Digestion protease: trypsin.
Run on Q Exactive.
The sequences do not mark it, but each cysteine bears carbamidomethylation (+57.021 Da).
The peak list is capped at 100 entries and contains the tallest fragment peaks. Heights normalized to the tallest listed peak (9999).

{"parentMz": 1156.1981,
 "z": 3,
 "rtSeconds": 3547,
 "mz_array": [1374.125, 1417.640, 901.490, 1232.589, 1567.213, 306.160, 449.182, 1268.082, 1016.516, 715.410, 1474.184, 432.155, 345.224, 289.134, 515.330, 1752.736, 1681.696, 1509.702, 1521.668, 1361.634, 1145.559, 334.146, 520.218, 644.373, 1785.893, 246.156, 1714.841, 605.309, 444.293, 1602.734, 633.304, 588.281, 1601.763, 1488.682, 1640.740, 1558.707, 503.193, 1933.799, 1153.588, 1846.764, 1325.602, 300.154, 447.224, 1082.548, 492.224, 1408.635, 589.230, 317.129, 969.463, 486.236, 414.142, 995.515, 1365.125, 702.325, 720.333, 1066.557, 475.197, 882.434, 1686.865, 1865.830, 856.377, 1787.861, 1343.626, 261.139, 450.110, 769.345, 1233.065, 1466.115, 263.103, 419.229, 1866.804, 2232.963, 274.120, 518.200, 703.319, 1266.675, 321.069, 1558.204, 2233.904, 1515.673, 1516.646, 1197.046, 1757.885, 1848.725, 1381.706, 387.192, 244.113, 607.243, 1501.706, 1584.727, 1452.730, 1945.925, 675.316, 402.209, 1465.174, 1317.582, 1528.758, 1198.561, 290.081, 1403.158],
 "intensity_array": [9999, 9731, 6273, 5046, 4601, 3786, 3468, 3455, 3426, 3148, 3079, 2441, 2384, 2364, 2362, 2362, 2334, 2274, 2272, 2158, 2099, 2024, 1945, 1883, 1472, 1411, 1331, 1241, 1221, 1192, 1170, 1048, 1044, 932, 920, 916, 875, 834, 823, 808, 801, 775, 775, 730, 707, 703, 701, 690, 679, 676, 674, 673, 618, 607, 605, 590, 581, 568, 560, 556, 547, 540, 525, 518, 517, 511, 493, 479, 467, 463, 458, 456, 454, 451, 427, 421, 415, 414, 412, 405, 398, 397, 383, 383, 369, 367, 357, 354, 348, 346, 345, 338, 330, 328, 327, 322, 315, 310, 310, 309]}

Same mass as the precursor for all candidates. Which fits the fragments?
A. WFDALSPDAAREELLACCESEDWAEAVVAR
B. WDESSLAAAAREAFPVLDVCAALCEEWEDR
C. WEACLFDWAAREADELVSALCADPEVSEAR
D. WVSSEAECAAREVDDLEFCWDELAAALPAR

Which one? A, WFDALSPDAAREELLACCESEDWAEAVVAR. Matched b and y ion counts: 33 for A, 3 for B, 2 for C and 2 for D.

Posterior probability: 0.99
Fragment assignments:
mz,ion
246.156,y2
345.224,y3
444.293,y4
515.330,y5
644.373,y6
715.410,y7
901.490,y8
1016.516,y9
1145.559,y10
1232.589,y11
1361.634,y12
1521.668,y13
1681.696,y14
1752.736,y15
1865.830,y16
1197.046,y20++
1268.082,y22++
1325.602,y23++
1374.125,y24++
1417.640,y25++
1474.184,y26++
1509.702,y27++
1567.213,y28++
1640.740,y29++
449.182,b3
520.218,b4
633.304,b5
720.333,b6
1488.682,b13
1601.763,b14
1714.841,b15
1785.893,b16
1945.925,b17
1343.626,y12-H2O
1365.125,y24-H2O++
1408.635,y25-H2O++
1465.174,y26-H2O++
1558.204,y28-H2O++
1558.707,y28-NH3++
702.325,b6-H2O
1584.727,b14-NH3
306.160,a2
492.224,a4
605.309,a5
1757.885,a16
263.103,internal-FD
290.081,internal-CE
300.154,internal-DAL
321.069,internal-CC
447.224,internal-FDAL
450.110,internal-CCE